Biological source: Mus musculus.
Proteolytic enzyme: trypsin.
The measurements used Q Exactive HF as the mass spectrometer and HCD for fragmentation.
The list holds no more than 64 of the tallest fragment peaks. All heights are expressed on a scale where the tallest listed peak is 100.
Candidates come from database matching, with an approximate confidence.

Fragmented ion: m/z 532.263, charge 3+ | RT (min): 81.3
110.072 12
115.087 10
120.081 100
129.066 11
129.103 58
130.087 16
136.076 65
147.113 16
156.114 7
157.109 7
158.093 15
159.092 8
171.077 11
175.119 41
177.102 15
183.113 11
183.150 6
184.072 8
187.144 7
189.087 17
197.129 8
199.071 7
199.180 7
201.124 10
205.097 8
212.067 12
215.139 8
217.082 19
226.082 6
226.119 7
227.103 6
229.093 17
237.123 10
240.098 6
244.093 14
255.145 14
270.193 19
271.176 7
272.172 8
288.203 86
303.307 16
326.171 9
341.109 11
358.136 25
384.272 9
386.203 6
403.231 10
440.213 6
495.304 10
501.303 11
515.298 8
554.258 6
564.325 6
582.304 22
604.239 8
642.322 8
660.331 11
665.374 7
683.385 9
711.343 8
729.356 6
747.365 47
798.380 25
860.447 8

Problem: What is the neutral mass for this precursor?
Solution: From (m/z − 1.00728) × 3 we get 1593.767 Da.

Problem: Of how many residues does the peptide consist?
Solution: A total of 13 residues.

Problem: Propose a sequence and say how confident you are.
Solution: NNEITYLSEQDLR
Match probability: 0.99
Alternative assignments: none

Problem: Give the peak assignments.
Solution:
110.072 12 ?
115.087 10 ?
120.081 100 ?
129.066 11 ?
129.103 58 ?
130.087 16 ?
136.076 65 Imm-Y
147.113 16 ?
156.114 7 ?
157.109 7 y1-18
158.093 15 y1-17
159.092 8 ?
171.077 11 ?
175.119 41 y1
177.102 15 ?
183.113 11 ?
183.150 6 ?
184.072 8 ?
187.144 7 ?
189.087 17 ?
197.129 8 ?
199.071 7 ?
199.180 7 ?
201.124 10 ?
205.097 8 ?
212.067 12 b2-17
215.139 8 ?
217.082 19 ?
226.082 6 ?
226.119 7 ?
227.103 6 ?
229.093 17 b2
237.123 10 ?
240.098 6 ?
244.093 14 ?
255.145 14 ?
270.193 19 y2-18
271.176 7 y2-17
272.172 8 ?
288.203 86 y2
303.307 16 ?
326.171 9 ?
341.109 11 b3-17
358.136 25 b3
384.272 9 ?
386.203 6 y3-17
403.231 10 y3
440.213 6 ?
495.304 10 ?
501.303 11 ?
515.298 8 ?
554.258 6 b5-18
564.325 6 ?
582.304 22 ?
604.239 8 ?
642.322 8 y5-18
660.331 11 y5
665.374 7 ?
683.385 9 ?
711.343 8 ?
729.356 6 y6-18
747.365 47 y6
798.380 25 ?
860.447 8 y7

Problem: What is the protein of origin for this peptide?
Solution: Chitinase-like protein 4 (Chil4, Q91Z98), residues 63 to 75.

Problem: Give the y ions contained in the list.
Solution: y1, y2, y3, y5, y6 and y7.

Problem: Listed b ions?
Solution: b2 and b3.

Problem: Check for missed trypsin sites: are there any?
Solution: Missed sites: 0.